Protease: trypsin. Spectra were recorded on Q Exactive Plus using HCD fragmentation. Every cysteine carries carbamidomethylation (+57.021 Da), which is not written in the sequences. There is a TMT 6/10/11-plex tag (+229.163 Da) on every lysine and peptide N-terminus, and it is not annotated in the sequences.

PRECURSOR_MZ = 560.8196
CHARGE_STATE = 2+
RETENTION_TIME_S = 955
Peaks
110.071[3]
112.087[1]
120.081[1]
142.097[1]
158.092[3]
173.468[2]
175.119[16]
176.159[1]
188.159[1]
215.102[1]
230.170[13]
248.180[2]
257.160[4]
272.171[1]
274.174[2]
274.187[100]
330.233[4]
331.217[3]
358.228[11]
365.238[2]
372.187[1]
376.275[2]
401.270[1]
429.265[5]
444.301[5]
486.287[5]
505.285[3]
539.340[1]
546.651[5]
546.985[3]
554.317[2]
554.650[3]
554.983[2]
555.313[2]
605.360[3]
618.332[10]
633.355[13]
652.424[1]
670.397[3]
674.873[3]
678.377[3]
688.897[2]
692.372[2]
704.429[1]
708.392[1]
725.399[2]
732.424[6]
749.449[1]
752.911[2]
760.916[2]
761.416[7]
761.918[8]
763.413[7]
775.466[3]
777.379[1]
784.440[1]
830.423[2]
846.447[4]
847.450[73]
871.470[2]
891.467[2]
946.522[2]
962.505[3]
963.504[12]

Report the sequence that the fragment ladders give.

The precursor ion (m/z 560.8196, charge 2+) has a neutral mass of 1119.625 Da.

From a start of water plus a proton (19.018), the y ions read from the C-terminal end:
y1 175.119: +156.101 = R
y2 274.187: +99.068 = V
y? 692.372: +418.185 = residues left unassigned
y? 763.413: +71.041 = A
Delta (MH+ - last y): 357.22 = Q with the terminal +229.16

We read the b series from the N-terminus, starting from a proton (1.007):
b1 358.228: +357.221 = Q with the terminal +229.16
b2 429.265: +71.037 = A
b3 486.287: +57.022 = G
b4 633.355: +147.068 = F
b5 732.424: +99.069 = V
b6 847.450: +115.026 = D
b7 946.522: +99.072 = V
MH+ - H2O - last b ion: 156.10 = R

Peptide matched to the spectrum: QAGFVDVR, computed mass 1119.624 Da.

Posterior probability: 99%
Assigned peaks: 274.187 is y2, 847.450 is b6, 175.119 is y1, 633.355 is b4, 230.170 is intact tag, 358.228 is b1, 763.413 is y7, 732.424 is b5, 429.265 is b2, 486.287 is b3, 257.160 is y2-NH3, 330.233 is a1, 605.360 is a4, 158.092 is y1-NH3, 692.372 is y6, 830.423 is b6-NH3, 946.522 is b7, 704.429 is a5, 401.270 is a2, 112.087 is immonium R-NH3, 372.187 is y3-NH3, 120.081 is immonium F, 215.102 is VD internal